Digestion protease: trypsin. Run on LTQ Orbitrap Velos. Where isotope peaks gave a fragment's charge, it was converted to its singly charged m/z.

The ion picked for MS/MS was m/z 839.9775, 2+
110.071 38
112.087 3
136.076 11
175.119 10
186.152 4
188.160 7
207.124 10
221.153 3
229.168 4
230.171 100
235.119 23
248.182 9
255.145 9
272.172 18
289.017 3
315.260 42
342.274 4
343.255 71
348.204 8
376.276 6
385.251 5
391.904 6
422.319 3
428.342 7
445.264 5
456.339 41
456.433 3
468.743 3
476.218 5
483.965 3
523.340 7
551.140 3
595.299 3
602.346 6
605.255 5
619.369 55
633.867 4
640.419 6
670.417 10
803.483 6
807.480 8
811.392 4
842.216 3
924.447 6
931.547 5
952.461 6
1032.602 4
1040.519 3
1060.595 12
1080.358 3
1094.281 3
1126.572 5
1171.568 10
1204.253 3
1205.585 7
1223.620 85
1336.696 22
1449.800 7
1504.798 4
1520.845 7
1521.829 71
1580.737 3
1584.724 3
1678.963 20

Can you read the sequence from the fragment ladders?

The precursor at m/z 839.9775, charge 2+, has a neutral mass of 1677.940 Da.

For the y series, read from the C-terminus and start from water plus a proton (19.018):
y1 175.119: +156.101 = R
y2 272.172: +97.053 = P
y ion 619.369: +347.197 = an unread stretch
y ion 1126.572: +507.203 = an unread stretch
y ion 1223.620: +97.048 = P
y ion 1336.696: +113.076 = L/I
Gap from the last y ion to MH+: 342.25 = L/I with the terminal +229.16

b ladder, starting at 1.007 for a proton, read from the N-terminus:
b1 343.255: +342.248 = L/I with the terminal +229.16
b2 456.339: +113.084 = L/I
b4 640.419: +184.080 = perhaps P + S (order unknown)
b5 803.483: +163.064 = Y
b6 931.547: +128.064 = Q
b7 1060.595: +129.048 = E

Across the two ladders, b 640.419 to the complement of y 1126.572: 87.04 = S

From these steps alone: [TMT6plex]-LLPSYQE[gap 347.197]PR. Each L may be isoleucine.

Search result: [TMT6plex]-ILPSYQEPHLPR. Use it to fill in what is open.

Gap 347.197 -> PHL (347.196)
Total: 1677.941 Da calculated, 1677.940 Da from the precursor.

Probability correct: 99%
Marked peaks: {"175.119": "y1", "272.172": "y2", "619.369": "y5", "1126.572": "y9", "1223.620": "y10", "1336.696": "y11", "343.255": "b1", "456.339": "b2", "640.419": "b4", "803.483": "b5", "931.547": "b6", "1060.595": "b7", "255.145": "y2-NH3", "602.346": "y5-NH3", "315.260": "a1", "428.342": "a2", "207.124": "internal-PH-CO", "235.119": "internal-PH", "348.204": "internal-PHL", "476.218": "internal-PSYQ", "605.255": "internal-PSYQE", "110.071": "imm(H)", "112.087": "imm(R-NH3)", "136.076": "imm(Y)", "230.171": "cleaved tag"}